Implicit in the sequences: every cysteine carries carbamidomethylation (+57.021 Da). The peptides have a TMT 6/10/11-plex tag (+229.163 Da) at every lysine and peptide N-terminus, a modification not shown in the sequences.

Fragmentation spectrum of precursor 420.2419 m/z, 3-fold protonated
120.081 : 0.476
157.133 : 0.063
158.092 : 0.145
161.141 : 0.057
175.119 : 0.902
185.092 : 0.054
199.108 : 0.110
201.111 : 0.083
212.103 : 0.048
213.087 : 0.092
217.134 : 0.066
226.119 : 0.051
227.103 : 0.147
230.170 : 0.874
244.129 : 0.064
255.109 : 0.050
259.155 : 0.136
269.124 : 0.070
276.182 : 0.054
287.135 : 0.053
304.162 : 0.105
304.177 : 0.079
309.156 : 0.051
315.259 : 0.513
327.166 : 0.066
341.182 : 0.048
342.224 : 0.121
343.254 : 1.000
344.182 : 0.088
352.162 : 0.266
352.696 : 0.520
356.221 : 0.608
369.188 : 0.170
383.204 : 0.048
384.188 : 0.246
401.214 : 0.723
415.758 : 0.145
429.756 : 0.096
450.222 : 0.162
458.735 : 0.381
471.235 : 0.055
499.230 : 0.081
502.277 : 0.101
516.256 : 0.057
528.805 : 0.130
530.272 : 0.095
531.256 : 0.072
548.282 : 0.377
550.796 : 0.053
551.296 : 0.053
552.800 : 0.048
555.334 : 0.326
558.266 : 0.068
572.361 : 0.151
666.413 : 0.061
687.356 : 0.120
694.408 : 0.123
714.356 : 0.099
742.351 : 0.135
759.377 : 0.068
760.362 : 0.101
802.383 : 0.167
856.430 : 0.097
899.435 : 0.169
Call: IPDRFPER
Probability correct: 0.99
Formula: C54[13C]4H92N15[15N]O15
Mass error: +0.5 ppm
Bonds covered: 6 of 7
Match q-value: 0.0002
Peak labels: 120.081 Imm-F | 158.092 y1-NH3 | 175.119 y1 | 185.092 internal PD-CO | 199.108 internal PE-CO | 201.111 y3++ | 213.087 internal PD | 227.103 internal PE | 230.170 cleaved tag | 276.182 internal RF-CO | 287.135 y2-NH3 | 304.162 y2 | 304.177 internal RF | 315.259 a1 | 343.254 b1 | 344.182 y5-NH3++ | 352.696 y5++ | 356.221 b4++ | 369.188 internal PDR | 383.204 y3-H2O | 384.188 y3-NH3 | 401.214 y3 | 429.756 b5++ | 450.222 y7-NH3++ | 458.735 y7++ | 516.256 internal PDRF | 530.272 y4-H2O | 531.256 y4-NH3 | 548.282 y4 | 555.334 b3 | 687.356 y5-NH3 | 694.408 b4-NH3 | 742.351 internal PDRFPE | 802.383 y6-NH3 | 899.435 y7-NH3

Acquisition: Species of origin: Rattus norvegicus. Sample conditions: material: whole brain. Digestion enzyme: trypsin. How were the spectra acquired? On Orbitrap Fusion, using HCD.